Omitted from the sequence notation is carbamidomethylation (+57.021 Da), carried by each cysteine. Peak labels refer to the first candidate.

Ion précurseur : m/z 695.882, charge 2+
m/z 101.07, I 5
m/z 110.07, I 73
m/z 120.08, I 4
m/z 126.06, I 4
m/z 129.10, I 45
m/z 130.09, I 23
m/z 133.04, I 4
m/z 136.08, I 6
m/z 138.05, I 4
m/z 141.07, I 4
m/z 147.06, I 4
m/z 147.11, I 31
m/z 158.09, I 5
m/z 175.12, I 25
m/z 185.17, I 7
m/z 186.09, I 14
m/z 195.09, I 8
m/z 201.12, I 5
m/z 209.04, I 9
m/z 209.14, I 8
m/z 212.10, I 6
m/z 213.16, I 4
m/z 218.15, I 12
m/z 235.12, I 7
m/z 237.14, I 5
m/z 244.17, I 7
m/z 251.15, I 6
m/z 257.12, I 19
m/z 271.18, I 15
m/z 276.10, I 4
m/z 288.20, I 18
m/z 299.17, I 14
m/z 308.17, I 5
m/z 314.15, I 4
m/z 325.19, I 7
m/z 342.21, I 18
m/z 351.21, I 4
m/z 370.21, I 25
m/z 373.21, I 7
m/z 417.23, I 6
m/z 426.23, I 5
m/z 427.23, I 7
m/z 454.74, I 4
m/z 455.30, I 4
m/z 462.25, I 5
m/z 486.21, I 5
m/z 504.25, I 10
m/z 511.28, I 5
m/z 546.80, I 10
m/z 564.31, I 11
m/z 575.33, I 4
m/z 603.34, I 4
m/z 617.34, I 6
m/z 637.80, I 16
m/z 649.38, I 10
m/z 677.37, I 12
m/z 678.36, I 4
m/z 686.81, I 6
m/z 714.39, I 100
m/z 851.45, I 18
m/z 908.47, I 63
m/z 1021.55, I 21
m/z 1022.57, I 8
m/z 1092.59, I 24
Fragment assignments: 175.12: y1 +R, 504.25: y6, 617.34: y7 +L, 714.39: y8 +P, 851.45: y9 +H, 426.23: y9(2+), 908.47: y10 +G, 454.74: y10(2+), 1021.55: y11 +I, 511.28: y11(2+), 1092.59: y12 +A, 546.80: y12(2+), 603.34: y13(2+) +I, 186.09: b3 +GGA, 299.17: b4 +I, 370.21: b5 +A, 677.37: b8 +IGH, 158.09: a3, 271.18: a4, 342.21: a5, 649.38: a8, 195.09: int(GH), 235.12: int(HP), 308.17: int(IGH), 110.07: imm(H)
Peptide matches: {"GGAIAIGHPLGASGGR": "99%"}
Modified residues: none; Intensity explained: 59%; Backbone bonds with an ion: 9 of 15; Measured neutral mass: 1389.749 Da; Residues the ladder does not order: G1-A3, G11-G15

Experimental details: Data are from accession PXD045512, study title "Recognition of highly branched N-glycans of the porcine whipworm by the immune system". Derived from Trichuris suis. SDS-PAGE band excised, reduced, alkylated, in-gel trypsin digestion; nano-LC on Acclaim PepMap C18 (25 cm) with acetonitrile/formic acid gradient; Q Exactive HF Orbitrap, positive mode, top-10 HCD data-dependent acquisition. The peptides come from proteins digested with trypsin.